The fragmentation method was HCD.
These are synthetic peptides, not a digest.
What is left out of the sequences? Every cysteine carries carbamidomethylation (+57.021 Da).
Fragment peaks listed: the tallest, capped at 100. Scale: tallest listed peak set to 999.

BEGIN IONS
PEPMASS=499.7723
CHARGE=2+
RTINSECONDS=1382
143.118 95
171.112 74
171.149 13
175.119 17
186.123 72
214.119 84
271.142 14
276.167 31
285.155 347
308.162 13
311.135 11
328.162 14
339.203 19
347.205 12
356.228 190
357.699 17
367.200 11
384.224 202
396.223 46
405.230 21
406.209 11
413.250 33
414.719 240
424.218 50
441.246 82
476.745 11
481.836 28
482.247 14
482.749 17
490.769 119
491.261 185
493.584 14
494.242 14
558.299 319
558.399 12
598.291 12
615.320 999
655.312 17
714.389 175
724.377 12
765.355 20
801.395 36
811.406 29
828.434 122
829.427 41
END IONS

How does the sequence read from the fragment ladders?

Precursor neutral mass is 997.530 Da (m/z 499.7723, charge state 2+).

y-ion ladder, read starting at the C-terminus, from H2O plus a proton (19.018):
y1 175.119: +156.101 = R
y2 276.167: +101.048 = T
y3 347.205: +71.038 = A
y5 558.299: +211.094 = a gap that could be N + P
y6 615.320: +57.021 = G
y7 714.389: +99.069 = V
y8 828.434: +114.045 = N
Delta mass, final y ion to intact peptide (MH+): 170.10 = a gap that could be A + V, or G + L/I

In the b series, reading runs from the N-terminus and begins at a proton (1.007):
b2 171.112: +170.105 = a gap that could be A + V, or G + L/I
b3 285.155: +114.043 = N
b4 384.224: +99.069 = V
b5 441.246: +57.022 = G

The steps fix <gap 170.105>NVG<gap 211.094>ATR, where a mass stands for residues that they leave open.

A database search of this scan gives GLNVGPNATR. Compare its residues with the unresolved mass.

170.105 Da is GL, whose residues add up to 170.106.
211.094 Da is PN, whose residues add up to 211.096.
Peptide mass: 997.530 Da (calculated).

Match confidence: 0.99
Matched peaks: 143.118 [a2] | 171.112 [b2] | 175.119 [y1] | 186.123 [int(NV-CO)] | 214.119 [int(NV)] | 271.142 [y5-NH3²⁺] | 276.167 [y2] | 285.155 [b3] | 308.162 [y6²⁺] | 347.205 [y3] | 356.228 [a4] | 357.699 [y7²⁺] | 367.200 [b4-NH3] | 384.224 [b4] | 406.209 [y8-NH3²⁺] | 413.250 [a5] | 414.719 [y8²⁺] | 424.218 [b5-NH3] | 441.246 [b5] | 490.769 [prec-H2O²⁺] | 491.261 [prec-NH3²⁺] | 558.299 [y5] | 598.291 [y6-NH3] | 615.320 [y6] | 714.389 [y7] | 811.406 [y8-NH3] | 828.434 [y8]